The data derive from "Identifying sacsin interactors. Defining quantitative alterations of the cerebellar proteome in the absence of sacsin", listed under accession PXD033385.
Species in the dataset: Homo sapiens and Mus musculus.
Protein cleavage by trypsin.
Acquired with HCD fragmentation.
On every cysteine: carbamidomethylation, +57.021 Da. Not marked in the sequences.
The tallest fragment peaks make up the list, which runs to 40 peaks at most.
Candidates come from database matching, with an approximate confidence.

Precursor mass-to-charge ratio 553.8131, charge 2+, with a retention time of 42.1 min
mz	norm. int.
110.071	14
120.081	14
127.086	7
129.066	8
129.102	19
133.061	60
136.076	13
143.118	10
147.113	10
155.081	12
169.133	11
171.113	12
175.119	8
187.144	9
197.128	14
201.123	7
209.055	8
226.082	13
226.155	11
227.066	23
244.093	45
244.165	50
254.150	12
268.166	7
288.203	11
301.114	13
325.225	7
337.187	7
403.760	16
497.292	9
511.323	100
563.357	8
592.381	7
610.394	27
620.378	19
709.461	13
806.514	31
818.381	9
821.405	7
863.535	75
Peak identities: y1 +K = 147.11, y2 +P = 244.17, y5 +PGL = 511.32, y6 +V = 610.39, y7 +V = 709.46, y8 +P = 806.51, y8 2+ = 403.76, y9 +G = 863.54, b2 +DQ = 244.09, b3 +G = 301.11, y1-H2O = 129.10, y2-H2O = 226.16, b2-H2O = 226.08, b2-NH3 = 227.07, internal GP-CO = 127.09, internal GL-CO = 143.12, internal GP = 155.08, internal PV-CO = 169.13, internal GL = 171.11, internal PV = 197.13, internal GPV = 254.15, internal PGL = 268.17, internal PVVPGL = 563.36
Putative peptide: DQGPVVPGLPK
Probability correct: 99%
Molecular formula: C50H83N13O15
Monoisotopic mass: 1105.6132 Da
Error: -1.4 ppm
Share of listed intensity explained: 71%
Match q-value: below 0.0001
Species: Mus musculus